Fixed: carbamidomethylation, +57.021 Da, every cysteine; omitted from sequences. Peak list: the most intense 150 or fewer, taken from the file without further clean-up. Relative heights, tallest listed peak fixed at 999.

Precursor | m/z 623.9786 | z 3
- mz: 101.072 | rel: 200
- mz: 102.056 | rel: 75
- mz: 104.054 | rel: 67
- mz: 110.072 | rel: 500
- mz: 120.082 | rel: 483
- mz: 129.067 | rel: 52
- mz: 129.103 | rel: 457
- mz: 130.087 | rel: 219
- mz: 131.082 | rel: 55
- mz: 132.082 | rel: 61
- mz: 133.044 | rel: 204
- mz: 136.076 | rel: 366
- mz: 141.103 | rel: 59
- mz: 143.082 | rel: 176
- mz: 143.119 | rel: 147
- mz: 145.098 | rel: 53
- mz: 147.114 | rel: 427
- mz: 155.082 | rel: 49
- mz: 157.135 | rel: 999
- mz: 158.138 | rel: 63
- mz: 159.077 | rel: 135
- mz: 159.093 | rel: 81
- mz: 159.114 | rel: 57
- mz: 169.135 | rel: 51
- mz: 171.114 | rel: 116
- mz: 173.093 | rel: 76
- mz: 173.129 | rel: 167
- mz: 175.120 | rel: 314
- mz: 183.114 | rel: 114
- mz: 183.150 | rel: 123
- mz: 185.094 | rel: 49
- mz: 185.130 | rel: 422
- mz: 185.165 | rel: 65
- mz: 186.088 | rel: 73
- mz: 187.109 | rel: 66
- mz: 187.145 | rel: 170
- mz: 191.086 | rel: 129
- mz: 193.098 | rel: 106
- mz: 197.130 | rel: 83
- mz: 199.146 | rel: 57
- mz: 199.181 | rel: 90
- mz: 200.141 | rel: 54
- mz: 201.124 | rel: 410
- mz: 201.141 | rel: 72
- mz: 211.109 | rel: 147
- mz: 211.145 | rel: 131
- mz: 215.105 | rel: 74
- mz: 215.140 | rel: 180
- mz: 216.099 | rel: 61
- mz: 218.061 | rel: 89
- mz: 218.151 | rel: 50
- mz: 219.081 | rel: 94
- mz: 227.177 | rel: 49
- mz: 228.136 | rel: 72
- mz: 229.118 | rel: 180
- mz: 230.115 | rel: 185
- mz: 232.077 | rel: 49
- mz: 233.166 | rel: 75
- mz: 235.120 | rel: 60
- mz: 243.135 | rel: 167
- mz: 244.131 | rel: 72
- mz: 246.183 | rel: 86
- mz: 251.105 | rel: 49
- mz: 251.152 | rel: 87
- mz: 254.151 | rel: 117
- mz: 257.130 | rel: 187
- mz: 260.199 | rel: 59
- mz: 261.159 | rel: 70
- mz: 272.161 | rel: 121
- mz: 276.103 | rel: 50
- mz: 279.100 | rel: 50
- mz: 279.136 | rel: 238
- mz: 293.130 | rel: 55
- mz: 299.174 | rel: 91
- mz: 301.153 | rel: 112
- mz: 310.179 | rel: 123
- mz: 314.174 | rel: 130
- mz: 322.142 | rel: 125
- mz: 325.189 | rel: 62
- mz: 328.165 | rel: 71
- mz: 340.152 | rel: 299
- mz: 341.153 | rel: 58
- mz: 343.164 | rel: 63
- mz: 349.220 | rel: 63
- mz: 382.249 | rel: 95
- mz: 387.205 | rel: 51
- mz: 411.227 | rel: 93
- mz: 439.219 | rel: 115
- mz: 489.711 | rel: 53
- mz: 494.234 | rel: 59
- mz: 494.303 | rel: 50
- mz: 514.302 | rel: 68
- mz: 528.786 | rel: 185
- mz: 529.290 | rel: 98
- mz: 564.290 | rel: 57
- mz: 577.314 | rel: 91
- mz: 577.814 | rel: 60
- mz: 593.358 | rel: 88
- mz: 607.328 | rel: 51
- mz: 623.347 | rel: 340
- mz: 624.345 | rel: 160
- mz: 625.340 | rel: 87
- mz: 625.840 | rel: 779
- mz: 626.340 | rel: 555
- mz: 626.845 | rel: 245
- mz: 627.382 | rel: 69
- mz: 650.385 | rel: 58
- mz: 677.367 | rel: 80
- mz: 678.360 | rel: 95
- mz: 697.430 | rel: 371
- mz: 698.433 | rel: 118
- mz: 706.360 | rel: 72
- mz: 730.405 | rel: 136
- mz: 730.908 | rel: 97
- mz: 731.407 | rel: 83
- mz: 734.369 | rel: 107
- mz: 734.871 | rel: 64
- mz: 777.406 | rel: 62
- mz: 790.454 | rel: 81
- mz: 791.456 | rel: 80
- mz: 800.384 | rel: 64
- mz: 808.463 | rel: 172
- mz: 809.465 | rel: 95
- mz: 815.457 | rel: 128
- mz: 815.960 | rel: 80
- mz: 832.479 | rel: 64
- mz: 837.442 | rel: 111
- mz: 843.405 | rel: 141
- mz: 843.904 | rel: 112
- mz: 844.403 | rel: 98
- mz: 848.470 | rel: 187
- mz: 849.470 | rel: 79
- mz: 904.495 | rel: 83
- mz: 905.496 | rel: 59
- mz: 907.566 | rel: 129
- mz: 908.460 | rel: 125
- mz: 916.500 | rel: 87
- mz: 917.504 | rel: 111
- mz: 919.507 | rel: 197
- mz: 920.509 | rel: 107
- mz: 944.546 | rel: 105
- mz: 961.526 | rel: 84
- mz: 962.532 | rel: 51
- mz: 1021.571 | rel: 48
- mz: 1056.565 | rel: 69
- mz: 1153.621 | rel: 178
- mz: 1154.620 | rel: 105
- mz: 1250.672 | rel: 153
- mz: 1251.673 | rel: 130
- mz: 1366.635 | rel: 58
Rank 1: ALSMGCPPHAGLALGFDR
Chance of being right: 0.99
Modifications: only the fixed ones; Chemical formula: C81H128N24O23S2; Calculated monoisotopic mass: 1868.9026 Da; Precursor mass error: +6.1 ppm; Explained intensity: 36%; Bond coverage: 11 of 17; From protein: Aspartate--tRNA ligase (CAALFM_C104030WA, A0A1D8PD81); Protein's organism: Candida albicans; Observed mass: 1868.914 Da; Stretches of unproven order: A1-L2, G5-C6, G11-L12, L14-D17
Ions assigned: 104.05 imm M | 110.07 imm H | 120.08 imm F | 133.04 imm C(cam) | 157.14 a2 | 158.14 a2 isotope | 175.12 y1 | 185.13 b2 | 254.15 b3-H2O | 272.16 b3 | 276.10 internal-SMG | 528.79 y10 2+ | 529.29 y10 2+ isotope | 577.31 y11 2+ | 577.81 y11 2+ isotope | 607.33 y5 | 625.84 y12 2+ | 626.34 y12 2+ isotope | 626.85 y12 2+ 2nd isotope | 678.36 y6 | 734.37 y14 2+ | 734.87 y14 2+ isotope | 843.41 y16 2+ | 843.90 y16 2+ isotope | 844.40 y16 2+ 2nd isotope | 848.47 y8 | 849.47 y8 isotope | 919.51 y9 | 920.51 y9 isotope | 1056.57 y10 | 1153.62 y11 | 1154.62 y11 isotope | 1250.67 y12 | 1251.67 y12 isotope

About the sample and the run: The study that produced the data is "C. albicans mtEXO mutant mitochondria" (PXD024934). The sample is from Candida albicans. Sample conditions: material: isolated mitochondria; extract: FASP trypsin digest. Proteins were cut into peptides with trypsin. MS instrument: LTQ Orbitrap Elite | fragmentation: HCD.